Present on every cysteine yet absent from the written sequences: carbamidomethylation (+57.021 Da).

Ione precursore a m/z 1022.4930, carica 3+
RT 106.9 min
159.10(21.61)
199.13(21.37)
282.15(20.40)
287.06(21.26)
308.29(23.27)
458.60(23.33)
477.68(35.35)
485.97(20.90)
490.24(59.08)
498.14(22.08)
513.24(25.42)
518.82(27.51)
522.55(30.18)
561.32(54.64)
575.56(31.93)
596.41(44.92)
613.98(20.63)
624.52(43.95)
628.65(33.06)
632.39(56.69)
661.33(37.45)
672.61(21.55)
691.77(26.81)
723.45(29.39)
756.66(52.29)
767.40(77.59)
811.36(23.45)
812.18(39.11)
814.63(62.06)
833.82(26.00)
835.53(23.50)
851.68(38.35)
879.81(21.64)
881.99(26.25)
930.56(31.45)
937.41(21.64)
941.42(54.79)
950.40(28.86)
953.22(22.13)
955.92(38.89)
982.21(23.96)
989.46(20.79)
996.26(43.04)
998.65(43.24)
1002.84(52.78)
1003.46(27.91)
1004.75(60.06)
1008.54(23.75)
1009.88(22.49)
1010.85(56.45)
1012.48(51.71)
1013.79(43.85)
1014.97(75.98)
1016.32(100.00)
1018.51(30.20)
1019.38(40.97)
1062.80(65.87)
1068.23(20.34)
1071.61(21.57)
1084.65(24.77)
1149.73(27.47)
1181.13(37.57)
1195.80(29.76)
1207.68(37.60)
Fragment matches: 490.24 = y4 | 835.53 = y7 | 950.40 = y8 | 199.13 = b3(2+) | 811.36 = b7 | 1149.73 = b11 | 575.56 = b11(2+) | 937.41 = b18(2+) | 1003.46 = b9-H2O
Peptide call: VCHDVISPIGAIVNGLEVLEDDDDPSMR
Confidence: strong, 90%
Modifications: only the fixed ones; Elemental formula: C129H209N35O47S2; Mass error: +2.9 ppm; Intensity explained: 11%; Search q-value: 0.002; Protein match: Histidine phosphotransferase (KEC54_08820, A0A1P8QWJ2); Position in protein: 22-49; Precursor neutral mass: 3064.457 Da; Residues whose order the peaks leave open: V1-H3, D4-S7, P8-A11, I12-V18, L19-E20, P25-R28

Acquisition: The sample analysed here came from Methylorubrum extorquens PA1. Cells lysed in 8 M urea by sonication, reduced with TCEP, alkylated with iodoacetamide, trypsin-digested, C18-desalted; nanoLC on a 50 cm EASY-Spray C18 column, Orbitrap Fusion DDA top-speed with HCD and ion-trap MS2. Conditions of this sample: strain: PA1; material: bacterial cells. Digested with trypsin. Instrument used: Orbitrap Fusion. Fragmentation used: HCD. Expect fragment mass errors of up to 0.5 m/z.